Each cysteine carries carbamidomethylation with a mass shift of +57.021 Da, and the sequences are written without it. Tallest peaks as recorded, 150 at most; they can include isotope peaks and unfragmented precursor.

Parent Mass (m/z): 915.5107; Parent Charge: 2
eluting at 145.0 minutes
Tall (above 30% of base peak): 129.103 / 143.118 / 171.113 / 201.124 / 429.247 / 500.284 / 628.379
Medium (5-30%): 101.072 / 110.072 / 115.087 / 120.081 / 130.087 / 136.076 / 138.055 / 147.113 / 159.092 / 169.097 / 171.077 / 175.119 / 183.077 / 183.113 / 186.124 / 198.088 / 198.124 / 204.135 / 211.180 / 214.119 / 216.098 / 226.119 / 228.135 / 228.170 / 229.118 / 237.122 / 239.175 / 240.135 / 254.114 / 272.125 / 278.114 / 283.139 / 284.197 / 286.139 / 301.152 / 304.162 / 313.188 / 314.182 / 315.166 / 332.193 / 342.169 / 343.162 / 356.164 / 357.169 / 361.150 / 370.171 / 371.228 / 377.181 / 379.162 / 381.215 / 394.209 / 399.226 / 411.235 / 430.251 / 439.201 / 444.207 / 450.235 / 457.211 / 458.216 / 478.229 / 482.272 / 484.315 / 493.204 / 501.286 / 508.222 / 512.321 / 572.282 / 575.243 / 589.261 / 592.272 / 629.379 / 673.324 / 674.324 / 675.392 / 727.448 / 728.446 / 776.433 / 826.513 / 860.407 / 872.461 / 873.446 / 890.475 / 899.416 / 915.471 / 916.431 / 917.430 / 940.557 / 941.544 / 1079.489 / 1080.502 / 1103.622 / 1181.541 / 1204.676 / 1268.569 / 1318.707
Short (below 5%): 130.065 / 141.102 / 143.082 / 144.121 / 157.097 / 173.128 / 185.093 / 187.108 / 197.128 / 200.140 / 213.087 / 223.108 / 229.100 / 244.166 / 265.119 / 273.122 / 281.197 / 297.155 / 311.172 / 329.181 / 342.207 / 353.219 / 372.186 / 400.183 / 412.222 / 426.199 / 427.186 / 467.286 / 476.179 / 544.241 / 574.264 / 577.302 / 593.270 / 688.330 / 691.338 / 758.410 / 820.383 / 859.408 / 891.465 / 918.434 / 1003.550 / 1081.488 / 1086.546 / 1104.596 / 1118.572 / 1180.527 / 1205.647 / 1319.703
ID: GILDLNTYNVVKAPQGK (confident, 99%)
Modified residues: none; Molecular formula: C82H136N22O25; Theoretical neutral mass: 1829.0047 Da; Matched intensity: 59%; Bond coverage: 15 of 16; Source protein: 1-phosphatidylinositol 4,5-bisphosphate phosphodiesterase gamma-2 (PLCG2, P16885); Position in protein: 851-867; Observed mass: 1829.007 Da; Order not fixed by the main ion series: G1-I2
Matched peaks: imm Q at 101.072; y1-H2O at 129.103; y1-NH3 at 130.087; imm Y at 136.076; internal AP-CO at 141.102; a2 at 143.118; a2 isotope at 144.121; y1 at 147.113; internal AP at 169.097; b2 at 171.113; y2-H2O at 186.124; y2-NH3 at 187.108; internal NT-H2O at 198.088; internal PQ-CO at 198.124; internal KA at 200.140; internal LD-CO at 201.124; y2 at 204.135; internal NV at 214.119; internal NT at 216.098; internal PQ at 226.119; internal LN at 228.135; internal VK at 228.170; internal LD at 229.118; internal TY-CO at 237.122; internal TY at 265.119; internal YN at 278.114; internal PQG at 283.139; b3 at 284.197; internal APQ at 297.155; internal LNT-H2O at 311.172; internal NVV at 313.188; y3-H2O at 314.182; y3-NH3 at 315.166; internal LNT at 329.181; y3 at 332.193; internal DLN at 343.162; internal NTY-H2O at 361.150; a4 at 371.228; internal YNV at 377.181; internal NTY at 379.162; b4-H2O at 381.215; b4 at 399.226; y4-H2O at 411.235; y4-NH3 at 412.222; y4 at 429.247; y4 isotope at 430.251; internal DLNT at 444.207; internal TYNV at 478.229; internal NTYN at 493.204; y5 at 500.284; y5 isotope at 501.286; y6 at 628.379; y6 isotope at 629.379; y7 at 727.448; y7 isotope at 728.446; y8 at 826.513; b8-H2O at 872.461; y9 at 940.557; b10-NH3 at 1086.546; y10 at 1103.622; y11 at 1204.676; y12 at 1318.707; y12 isotope at 1319.703

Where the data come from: The sample material stems from Homo sapiens. The sample: material: peripheral blood mononuclear cells; treatment: untreated control; extract: cytoplasmic proteins; method: LC-MS/MS, Q Exactive. Proteins were cut into peptides with trypsin. Frag. method: HCD.